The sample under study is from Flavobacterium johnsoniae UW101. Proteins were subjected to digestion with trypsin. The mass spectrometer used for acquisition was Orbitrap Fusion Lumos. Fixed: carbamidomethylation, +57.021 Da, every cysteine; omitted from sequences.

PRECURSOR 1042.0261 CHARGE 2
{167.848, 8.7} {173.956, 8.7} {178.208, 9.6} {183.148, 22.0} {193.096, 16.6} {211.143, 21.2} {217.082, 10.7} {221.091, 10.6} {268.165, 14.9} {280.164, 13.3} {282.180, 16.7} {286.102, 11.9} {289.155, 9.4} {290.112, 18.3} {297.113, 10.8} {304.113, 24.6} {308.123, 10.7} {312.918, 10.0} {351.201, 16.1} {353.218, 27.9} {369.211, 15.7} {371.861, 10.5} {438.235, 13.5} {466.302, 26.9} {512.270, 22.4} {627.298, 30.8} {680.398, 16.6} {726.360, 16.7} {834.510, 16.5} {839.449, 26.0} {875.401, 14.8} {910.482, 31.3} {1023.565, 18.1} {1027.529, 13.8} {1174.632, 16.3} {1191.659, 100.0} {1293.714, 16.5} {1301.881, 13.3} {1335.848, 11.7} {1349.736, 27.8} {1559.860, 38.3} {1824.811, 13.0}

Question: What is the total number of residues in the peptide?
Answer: The peptide has 20 residues.

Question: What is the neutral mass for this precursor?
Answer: 2082.038 Da = 2 × (m/z − 1.00728).

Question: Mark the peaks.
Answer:
- 183.148: int PL-CO
- 193.096: a2
- 211.143: int PL
- 217.082: int SE
- 221.091: b2
- 268.165: int PLG
- 282.180: int PAL
- 286.102: int SES-H2O
- 290.112: b3-H2O
- 304.113: int SES
- 308.123: b3
- 353.218: int PALA
- 369.211: int PLGT
- 466.302: int PALAL
- 512.270: y4
- 627.298: y5
- 726.360: y6
- 839.449: y7
- 910.482: y8
- 1023.565: y9
- 1174.632: y11-NH3
- 1191.659: y11
- 1349.736: y13
- 1559.860: y15

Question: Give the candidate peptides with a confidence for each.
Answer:
  GYSESPLGTPALALVDTYTK, very strong, 99%

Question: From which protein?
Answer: SusC-like TonB-dependent receptor (Fjoh_0403, A5FMY7), residues 697 to 716.

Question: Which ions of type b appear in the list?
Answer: b2 and b3.